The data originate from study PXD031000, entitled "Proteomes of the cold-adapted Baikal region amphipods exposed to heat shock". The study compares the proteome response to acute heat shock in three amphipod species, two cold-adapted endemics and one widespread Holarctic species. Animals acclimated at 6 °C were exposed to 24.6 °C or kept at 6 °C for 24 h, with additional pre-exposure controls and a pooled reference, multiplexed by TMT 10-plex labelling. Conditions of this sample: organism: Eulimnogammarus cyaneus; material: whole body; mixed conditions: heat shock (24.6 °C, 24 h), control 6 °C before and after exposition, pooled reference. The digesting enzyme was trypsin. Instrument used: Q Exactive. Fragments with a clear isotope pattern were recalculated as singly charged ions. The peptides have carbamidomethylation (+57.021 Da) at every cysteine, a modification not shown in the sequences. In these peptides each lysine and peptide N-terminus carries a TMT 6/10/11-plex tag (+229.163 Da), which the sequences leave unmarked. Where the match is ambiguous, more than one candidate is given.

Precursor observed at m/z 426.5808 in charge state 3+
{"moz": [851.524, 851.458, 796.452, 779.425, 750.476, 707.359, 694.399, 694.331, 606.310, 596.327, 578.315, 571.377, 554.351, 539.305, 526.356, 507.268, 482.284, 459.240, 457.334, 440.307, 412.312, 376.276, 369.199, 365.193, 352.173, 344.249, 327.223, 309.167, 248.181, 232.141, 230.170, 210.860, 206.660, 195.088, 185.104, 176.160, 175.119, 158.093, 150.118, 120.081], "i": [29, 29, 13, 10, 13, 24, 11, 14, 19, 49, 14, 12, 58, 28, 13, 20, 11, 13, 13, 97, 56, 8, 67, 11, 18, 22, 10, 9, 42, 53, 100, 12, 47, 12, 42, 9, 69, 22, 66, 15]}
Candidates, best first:
- PINQGGIHGR [99%]
Error: +0.2 ppm
Intensity explained: 65%
Bond coverage: 9 of 9
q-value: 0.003
Order taken from the database: none
Fragment assignments:
mz,ion
158.093,y1-NH3
175.119,y1
185.104,y3^2
195.088,internal HG
230.170,cleaved tag
232.141,y2
327.223,b1
352.173,y3-NH3
365.193,internal GGIH
369.199,y3
412.312,a2
440.307,b2
482.284,y4
526.356,a3
539.305,y5
554.351,b3
596.327,y6
707.359,y7-NH3
779.425,b6-NH3
796.452,b6